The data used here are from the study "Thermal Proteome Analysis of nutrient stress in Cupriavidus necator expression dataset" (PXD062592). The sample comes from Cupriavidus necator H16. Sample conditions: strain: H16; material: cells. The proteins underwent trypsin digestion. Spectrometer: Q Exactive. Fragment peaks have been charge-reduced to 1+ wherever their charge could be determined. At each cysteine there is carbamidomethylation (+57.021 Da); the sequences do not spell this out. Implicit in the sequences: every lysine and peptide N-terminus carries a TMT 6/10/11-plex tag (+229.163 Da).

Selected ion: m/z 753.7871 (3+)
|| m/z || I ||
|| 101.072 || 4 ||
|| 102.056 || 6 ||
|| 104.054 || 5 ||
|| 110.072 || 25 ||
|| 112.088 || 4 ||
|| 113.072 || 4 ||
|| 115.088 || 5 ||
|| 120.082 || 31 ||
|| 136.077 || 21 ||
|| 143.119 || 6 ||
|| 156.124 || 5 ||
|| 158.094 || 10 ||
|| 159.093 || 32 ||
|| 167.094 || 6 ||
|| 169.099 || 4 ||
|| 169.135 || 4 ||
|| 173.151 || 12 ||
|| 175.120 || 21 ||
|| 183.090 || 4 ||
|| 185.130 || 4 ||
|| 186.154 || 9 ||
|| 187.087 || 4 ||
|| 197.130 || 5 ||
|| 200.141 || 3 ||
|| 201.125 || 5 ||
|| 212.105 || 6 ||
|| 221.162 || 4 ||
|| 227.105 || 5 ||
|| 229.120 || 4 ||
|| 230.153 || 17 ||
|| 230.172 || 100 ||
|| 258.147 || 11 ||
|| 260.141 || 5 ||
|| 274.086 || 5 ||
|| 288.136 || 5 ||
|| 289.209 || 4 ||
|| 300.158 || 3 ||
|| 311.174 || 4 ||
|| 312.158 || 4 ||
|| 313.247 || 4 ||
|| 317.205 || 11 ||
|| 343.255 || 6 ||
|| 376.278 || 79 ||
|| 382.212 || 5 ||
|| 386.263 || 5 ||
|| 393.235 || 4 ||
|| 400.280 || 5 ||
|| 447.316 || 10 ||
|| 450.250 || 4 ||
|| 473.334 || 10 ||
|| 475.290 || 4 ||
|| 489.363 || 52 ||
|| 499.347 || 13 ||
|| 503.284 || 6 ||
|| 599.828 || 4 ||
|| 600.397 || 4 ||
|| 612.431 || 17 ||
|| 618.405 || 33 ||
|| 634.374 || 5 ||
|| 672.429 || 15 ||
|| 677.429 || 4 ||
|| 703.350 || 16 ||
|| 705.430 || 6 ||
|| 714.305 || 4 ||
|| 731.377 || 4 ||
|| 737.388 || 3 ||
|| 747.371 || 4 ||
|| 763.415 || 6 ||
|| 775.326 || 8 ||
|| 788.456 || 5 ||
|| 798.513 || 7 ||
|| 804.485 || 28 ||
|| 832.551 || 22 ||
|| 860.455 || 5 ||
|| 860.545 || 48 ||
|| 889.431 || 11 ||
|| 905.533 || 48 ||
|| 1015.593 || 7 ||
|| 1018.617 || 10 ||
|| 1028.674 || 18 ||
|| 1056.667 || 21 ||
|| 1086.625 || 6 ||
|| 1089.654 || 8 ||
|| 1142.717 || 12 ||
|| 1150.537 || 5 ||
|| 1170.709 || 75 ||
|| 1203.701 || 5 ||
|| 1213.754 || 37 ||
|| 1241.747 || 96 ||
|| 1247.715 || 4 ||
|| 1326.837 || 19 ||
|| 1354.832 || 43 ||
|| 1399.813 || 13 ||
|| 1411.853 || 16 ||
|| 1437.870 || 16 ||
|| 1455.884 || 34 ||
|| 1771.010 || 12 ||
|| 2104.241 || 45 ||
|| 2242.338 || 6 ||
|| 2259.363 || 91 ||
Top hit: SWKPVNAITWEIK, almost certain
Modifications: only the fixed ones; Calculated monoisotopic mass: 2258.3396 Da; Error: -0.0 ppm; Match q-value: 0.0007; From protein: ABC transporter substrate-binding protein (H16_A2642, Q0K8E7); Protein's organism: Cupriavidus necator; Precursor neutral mass: 2258.339 Da; Specificity: one end was not made by the enzyme; Order not fixed by the main ion series: P4-V5
Interpreted peaks:
* 102.056 = immonium E
* 159.093 = immonium W
* 169.135 = int(PV-CO)
* 185.130 = int(AI)
* 197.130 = int(PV)
* 230.172 = cleaved tag
* 260.141 = int(TW-CO)
* 288.136 = int(TW)
* 289.209 = a1
* 311.174 = int(PVN)
* 317.205 = b1
* 376.278 = y1
* 382.212 = int(PVNA)
* 475.290 = a2
* 489.363 = y2
* 503.284 = b2
* 600.397 = y3-H2O
* 618.405 = y3
* 804.485 = y4
* 832.551 = a3
* 860.545 = b3
* 905.533 = y5
* 1018.617 = y6
* 1028.674 = a5
* 1056.667 = b5
* 1089.654 = y7
* 1142.717 = a6
* 1170.709 = b6
* 1203.701 = y8
* 1213.754 = a7
* 1241.747 = b7
* 1326.837 = a8
* 1354.832 = b8
* 1399.813 = y10
* 1437.870 = b9-H2O
* 1455.884 = b9
* 1771.010 = b11
* 2259.363 = precursor